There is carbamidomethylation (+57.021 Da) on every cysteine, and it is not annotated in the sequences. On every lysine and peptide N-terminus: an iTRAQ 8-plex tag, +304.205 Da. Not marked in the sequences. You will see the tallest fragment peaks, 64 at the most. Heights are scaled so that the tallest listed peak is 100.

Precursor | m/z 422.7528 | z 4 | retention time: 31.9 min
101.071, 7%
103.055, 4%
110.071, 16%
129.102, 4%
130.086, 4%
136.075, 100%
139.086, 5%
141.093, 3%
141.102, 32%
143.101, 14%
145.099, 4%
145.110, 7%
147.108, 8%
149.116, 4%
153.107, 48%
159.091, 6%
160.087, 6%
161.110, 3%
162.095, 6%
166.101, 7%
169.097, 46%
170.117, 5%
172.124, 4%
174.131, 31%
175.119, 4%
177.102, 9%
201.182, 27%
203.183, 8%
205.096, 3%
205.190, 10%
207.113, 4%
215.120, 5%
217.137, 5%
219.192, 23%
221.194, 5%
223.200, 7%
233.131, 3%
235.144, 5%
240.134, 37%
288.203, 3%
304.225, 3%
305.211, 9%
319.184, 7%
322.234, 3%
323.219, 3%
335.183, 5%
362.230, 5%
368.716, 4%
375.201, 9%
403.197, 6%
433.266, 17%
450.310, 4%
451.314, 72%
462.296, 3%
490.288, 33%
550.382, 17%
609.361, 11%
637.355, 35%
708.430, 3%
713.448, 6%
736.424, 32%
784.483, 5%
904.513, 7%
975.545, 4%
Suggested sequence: QGFVPAAYVK
How sure: 99%
PTMs: only the fixed ones
Elemental formula: C66[13C]14H126N18[15N]2O19
Mass error: -5.8 ppm
Cleavages seen: 8 of 9
Order taken from the database: P5-A6
Assigned peaks: 451.314 [y1 +K], 550.382 [y2 +V], 713.448 [y3 +Y], 784.483 [y4 +A], 433.266 [b1 +Q], 490.288 [b2 +G], 637.355 [b3 +F], 736.424 [b4 +V], 904.513 [b6 +PA], 975.545 [b7 +A], 462.296 [a2], 609.361 [a3], 708.430 [a4], 141.102 [int. PA-CO], 169.097 [int. PA], 177.102 [int. GF-CO], 205.096 [int. GF], 240.134 [int. PAA], 403.197 [int. PAAY], 101.071 [Imm-Q], 136.075 [Imm-Y], 305.211 [whole tag]

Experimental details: Digest: trypsin. The instrument used was Q Exactive.